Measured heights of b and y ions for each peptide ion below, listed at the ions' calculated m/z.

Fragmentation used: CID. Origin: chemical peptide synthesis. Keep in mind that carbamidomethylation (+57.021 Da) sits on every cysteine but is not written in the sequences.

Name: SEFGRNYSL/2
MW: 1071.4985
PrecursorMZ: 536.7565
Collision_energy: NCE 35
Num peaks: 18
217.082 24 b2
219.134 21 y2
346.162 1 b6^2
364.150 8 b3
382.197 3 y3
421.172 3 b4
427.693 5 b7^2
428.719 100 y7^2
471.209 91 b8^2
493.241 3 y8^2
496.240 5 y4
577.273 4 b5
652.341 2 y5
691.316 6 b6
709.363 25 y6
854.379 43 b7
856.431 73 y7
941.411 22 b8

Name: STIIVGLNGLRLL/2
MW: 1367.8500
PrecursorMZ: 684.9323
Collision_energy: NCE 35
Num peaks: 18
245.186 8 y2
302.171 1 b3
401.287 13 y3
415.255 5 b4
514.371 10 y4
534.350 1 y10^2
562.843 100 b11^2
571.393 10 y5
590.892 4 y11^2
619.385 14 b12^2
641.416 2 y12^2
798.472 7 b8
855.541 18 y8
954.609 7 y9
968.578 8 b10
1067.693 2 y10
1124.679 27 b11
1237.763 2 b12

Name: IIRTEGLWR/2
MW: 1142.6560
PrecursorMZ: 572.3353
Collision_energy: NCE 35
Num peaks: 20
175.119 26 y1
227.175 9 b2
242.666 3 b4^2
361.198 13 y2
381.201 2 y6^2
383.277 24 b3
459.251 20 y7^2
474.282 6 y3
484.324 7 b4
485.279 6 b8^2
515.793 23 y8^2
531.304 100 y4
613.367 71 b5
660.346 23 y5
670.388 15 b6
761.394 76 y6
783.472 91 b7
917.495 4 y7
969.552 79 b8
1030.579 1 y8

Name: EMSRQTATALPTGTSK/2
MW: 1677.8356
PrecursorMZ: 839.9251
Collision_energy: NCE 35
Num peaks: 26
335.193 2 y3
392.214 4 y4
493.262 2 y5
504.223 3 b4
590.314 70 y6
632.282 1 b5
666.367 1 y13^2
703.398 13 y7
709.884 4 y14^2
733.330 2 b6
766.872 2 b15^2
774.436 6 y8
775.404 18 y15^2
804.367 6 b7
875.483 6 y9
905.415 5 b8
946.520 4 y10
976.452 17 b9
1047.568 2 y11
1089.536 100 b10
1175.627 2 y12
1186.589 1 b11
1287.636 5 b12
1344.658 3 b13
1445.705 4 b14
1532.737 2 b15

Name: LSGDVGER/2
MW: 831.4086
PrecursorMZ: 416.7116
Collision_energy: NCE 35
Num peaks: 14
175.119 5 y1
201.123 32 b2
304.162 2 y2
316.654 1 y6^2
360.170 4 y7^2
361.183 24 y3
373.172 12 b4
460.251 16 y4
472.240 10 b5
529.262 3 b6
575.278 6 y5
632.300 100 y6
658.304 2 b7
719.332 35 y7

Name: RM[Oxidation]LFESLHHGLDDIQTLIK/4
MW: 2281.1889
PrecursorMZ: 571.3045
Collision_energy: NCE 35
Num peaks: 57
187.144 2 y3^2
260.197 6 y2
282.652 2 b4^2
301.697 4 y5^2
304.144 3 b2
344.176 2 b8^3
347.173 3 b5^2
358.239 4 y6^2
373.281 7 y3
389.862 3 b9^3
390.689 3 b6^2
408.870 6 b10^3
415.753 3 y7^2
417.228 11 b3
418.235 4 y11^3
446.564 13 b11^3
447.231 5 b7^2
463.921 3 y12^3
473.266 4 y8^2
474.329 38 y4
484.907 34 b12^3
501.616 9 y13^3
515.761 48 b8^2
523.249 94 b13^3
530.626 12 y14^3
558.319 11 y10^2
560.944 24 b14^3
564.296 7 b4
584.290 16 b9^2
602.387 70 y5
603.630 47 b15^3
612.801 14 b10^2
622.663 5 y16^3
626.848 5 y11^2
637.312 16 b16^3
660.358 3 y17^3
669.343 29 b11^2
675.007 6 b17^3
693.339 6 b5
695.378 19 y12^2
709.370 2 y18^3
712.702 8 b18^3
715.471 18 y6
726.856 16 b12^2
751.920 8 y13^2
780.371 5 b6
784.370 100 b13^2
795.436 24 y14^2
830.498 13 y7
840.912 27 b14^2
859.957 14 y15^2
893.455 1 b7
904.941 3 b15^2
945.525 7 y8
955.465 3 b16^2
1012.007 3 b17^2
1030.514 2 b8

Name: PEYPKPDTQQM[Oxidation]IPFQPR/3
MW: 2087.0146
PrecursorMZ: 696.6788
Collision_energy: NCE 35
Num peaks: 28
227.103 9 b2
272.172 7 y2
322.679 7 y5^2
390.166 18 b3
400.230 2 y3
487.219 1 b4
516.768 6 y8^2
528.753 3 b9^2
547.299 4 y4
592.783 10 b10^2
615.314 9 b5
631.322 2 y10^2
644.352 100 y5
666.300 31 b11^2
722.842 36 b12^2
737.361 6 y12^2
757.436 15 y6
827.393 5 b7
849.935 32 y14^2
904.471 10 y7
908.932 13 b15^2
928.441 2 b8
931.467 40 y15^2
995.988 5 y16^2
1032.530 3 y8
1056.500 10 b9
1184.558 2 b10
1444.678 2 b12

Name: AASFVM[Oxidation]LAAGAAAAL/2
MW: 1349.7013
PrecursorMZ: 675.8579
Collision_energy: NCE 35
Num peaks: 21
203.139 4 y2
274.176 4 y3
345.213 10 y4
416.250 4 y5
473.272 24 y6
476.250 12 b5
544.309 100 y7
615.346 22 y8
623.286 18 b6
728.430 8 y9
736.370 16 b7
807.407 31 b8
875.466 16 y10
878.444 31 b9
935.466 6 b10
974.534 4 y11
1006.503 27 b11
1077.540 12 b12
1121.602 6 y12
1148.577 20 b13
1219.614 8 b14

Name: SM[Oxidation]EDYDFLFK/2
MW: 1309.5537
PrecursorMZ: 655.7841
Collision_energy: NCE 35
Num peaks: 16
235.075 14 b2
294.181 11 y2
364.117 7 b3
407.265 8 y3
479.144 9 b4
554.334 13 y4
612.268 13 y9^2
642.208 5 b5
669.361 15 y5
757.234 6 b6
832.424 22 y6
904.303 5 b7
947.451 32 y7
1017.387 13 b8
1076.494 100 y8
1164.455 8 b9

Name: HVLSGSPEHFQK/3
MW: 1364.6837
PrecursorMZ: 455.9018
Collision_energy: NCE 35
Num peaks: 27
147.113 4 y1
237.135 36 b2
275.171 4 y2
280.153 15 y4^2
291.156 3 b6^2
339.682 1 b7^2
350.219 4 b3
393.201 79 y6^2
404.203 3 b8^2
422.240 18 y3
437.251 15 b4
465.227 4 y8^2
472.733 22 b9^2
494.272 19 b5
508.743 14 y9^2
546.267 14 b10^2
559.299 33 y4
565.285 100 y10^2
581.304 48 b6
610.296 49 b11^2
614.820 36 y11^2
688.341 14 y5
785.394 25 y6
807.400 12 b8
872.426 3 y7
929.448 1 y8
1016.480 3 y9

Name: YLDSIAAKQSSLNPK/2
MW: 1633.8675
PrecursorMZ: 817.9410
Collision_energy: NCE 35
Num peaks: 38
244.166 11 y2
277.155 4 b2
358.208 9 y3
387.211 3 y7^2
392.182 8 b3
451.259 2 y8^2
471.293 3 y4
479.214 11 b4
486.777 2 y9^2
522.296 3 y10^2
539.282 2 b10^2
558.325 12 y5
578.838 3 y11^2
582.798 3 b11^2
592.298 6 b5
622.354 42 y12^2
639.340 2 b12^2
645.357 28 y6
663.335 8 b6
679.867 32 y13^2
696.362 6 b13^2
734.372 11 b7
736.409 11 y14^2
744.888 9 b14^2
773.415 56 y7
862.467 8 b8
901.510 50 y8
972.547 63 y9
990.525 13 b9
1043.584 100 y10
1077.557 6 b10
1156.668 12 y11
1164.589 3 b11
1243.700 9 y12
1277.674 13 b12
1358.727 11 y13
1391.717 52 b13
1488.769 1 b14

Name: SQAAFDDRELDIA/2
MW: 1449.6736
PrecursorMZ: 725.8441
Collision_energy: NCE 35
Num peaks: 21
318.166 3 y3
358.172 2 b4
358.701 1 y6^2
431.250 1 y4
505.241 4 b5
510.723 1 b9^2
560.293 2 y5
567.265 5 b10^2
618.299 2 y11^2
620.267 5 b6
624.778 58 b11^2
681.320 100 b12^2
682.328 21 y12^2
831.421 3 y7
891.396 3 b8
946.448 7 y8
1020.438 3 b9
1093.516 5 y9
1133.522 14 b10
1164.553 3 y10
1248.549 23 b11